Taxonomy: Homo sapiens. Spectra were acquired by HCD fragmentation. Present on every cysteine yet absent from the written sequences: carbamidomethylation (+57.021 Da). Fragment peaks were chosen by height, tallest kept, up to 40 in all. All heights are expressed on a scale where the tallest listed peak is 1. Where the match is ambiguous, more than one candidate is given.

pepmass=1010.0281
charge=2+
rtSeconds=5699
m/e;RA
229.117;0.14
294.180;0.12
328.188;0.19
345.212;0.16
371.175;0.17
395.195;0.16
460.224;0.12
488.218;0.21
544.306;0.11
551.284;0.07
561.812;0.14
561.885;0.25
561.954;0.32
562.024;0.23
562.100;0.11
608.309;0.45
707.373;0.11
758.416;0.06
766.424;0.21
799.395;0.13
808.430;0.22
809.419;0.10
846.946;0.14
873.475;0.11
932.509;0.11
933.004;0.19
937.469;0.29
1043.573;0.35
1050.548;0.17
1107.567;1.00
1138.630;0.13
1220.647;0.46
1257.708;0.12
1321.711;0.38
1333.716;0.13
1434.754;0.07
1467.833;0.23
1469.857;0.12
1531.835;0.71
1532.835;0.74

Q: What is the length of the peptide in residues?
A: Number of residues: 19.

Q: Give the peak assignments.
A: 395.20 = y3 +M(ox)TK | 551.28 = y5 +GV | 608.31 = y6 +G | 707.37 = y7 +V | 808.43 = y8 +T | 937.47 = y9 +E | 1050.55 = y10 +I | 1107.57 = y11 +G | 1220.65 = y12 +L | 1321.71 = y13 +T | 1531.84 = y15 +PL | 766.42 = y15(2+) | 229.12 = b2 +LD | 328.19 = b3 +V | 488.22 = b4 +C | 799.40 = b7 +PLT | 544.31 = y6-CH4SO | 460.22 = y9-H2O(2+) | 1043.57 = y11-CH4SO | 1257.71 = y13-CH4SO | 1467.83 = y15-CH4SO | 371.18 = internal CPL | 1532.84 = y15 M+1

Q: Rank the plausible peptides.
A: LDVCPLTLGIETVGGVM(ox)TK
ID confidence: 0.99

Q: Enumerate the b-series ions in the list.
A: b2, b3, b4 and b7.

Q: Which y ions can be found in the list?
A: y3, y5, y6, y7, y8, y9, y10, y11, y12, y13 and y15.

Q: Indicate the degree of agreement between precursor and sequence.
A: The error is -0.6 ppm relative to the theoretical m/z of 1010.0287.

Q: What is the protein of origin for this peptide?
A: Endoplasmic reticulum chaperone BiP (HSPA5, P11021), residues 417 to 435.